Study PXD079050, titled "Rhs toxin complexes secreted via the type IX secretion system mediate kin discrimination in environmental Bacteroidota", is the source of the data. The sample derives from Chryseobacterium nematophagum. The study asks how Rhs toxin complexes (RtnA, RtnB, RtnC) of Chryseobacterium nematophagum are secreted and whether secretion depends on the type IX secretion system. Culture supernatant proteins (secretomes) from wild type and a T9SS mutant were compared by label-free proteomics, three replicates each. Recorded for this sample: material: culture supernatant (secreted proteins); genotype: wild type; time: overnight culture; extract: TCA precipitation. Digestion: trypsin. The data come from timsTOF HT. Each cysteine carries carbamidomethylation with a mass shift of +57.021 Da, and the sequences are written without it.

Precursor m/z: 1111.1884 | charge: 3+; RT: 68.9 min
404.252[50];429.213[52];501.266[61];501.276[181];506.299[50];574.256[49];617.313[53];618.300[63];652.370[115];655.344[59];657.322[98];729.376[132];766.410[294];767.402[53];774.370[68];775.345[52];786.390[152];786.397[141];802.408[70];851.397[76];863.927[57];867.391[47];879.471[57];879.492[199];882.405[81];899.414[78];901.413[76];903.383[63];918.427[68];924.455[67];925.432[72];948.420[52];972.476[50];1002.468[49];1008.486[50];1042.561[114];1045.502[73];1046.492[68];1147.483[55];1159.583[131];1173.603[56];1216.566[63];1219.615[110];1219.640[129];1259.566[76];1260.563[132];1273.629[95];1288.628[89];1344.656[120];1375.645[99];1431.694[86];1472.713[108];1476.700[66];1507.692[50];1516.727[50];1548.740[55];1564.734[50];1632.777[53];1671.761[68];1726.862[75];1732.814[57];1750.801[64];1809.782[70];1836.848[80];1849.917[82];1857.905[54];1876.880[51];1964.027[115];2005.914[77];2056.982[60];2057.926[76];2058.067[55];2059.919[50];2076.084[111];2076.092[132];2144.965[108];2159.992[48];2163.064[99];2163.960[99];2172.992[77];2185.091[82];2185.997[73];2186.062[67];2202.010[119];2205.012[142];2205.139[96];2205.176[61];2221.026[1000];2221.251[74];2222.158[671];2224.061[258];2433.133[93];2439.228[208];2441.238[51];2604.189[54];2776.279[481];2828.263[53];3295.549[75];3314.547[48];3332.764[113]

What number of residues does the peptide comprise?
It contains 29 residues.

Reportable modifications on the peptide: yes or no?
No, nothing to report.

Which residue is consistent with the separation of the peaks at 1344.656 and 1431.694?
Measured gap 87.038 versus residue mass 87.032: a match to serine (S).

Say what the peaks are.
  404.252 y(4)
  652.370 y(6)
  766.410 y(7)
  879.492 y(8)
  1042.561 y(9)
  1173.603 y(10)
  1288.628 y(11)
  1375.645 y(12)
  1476.700 y(13)
  2172.992 y(20)
  2433.133 y(22)
  429.213 b(3)
  657.322 b(5)
  899.414 b(7)
  1046.492 b(8)
  1159.583 b(9)
  1273.629 b(10)
  1344.656 b(11)
  1431.694 b(12)
  1564.734 y(28)-NH3++
  882.405 b(7)-NH3
  1750.801 b(15)-H2O

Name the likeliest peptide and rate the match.
1. WELVENQFLNASSSYSTSDMYLNFTSGIK (high, 99%)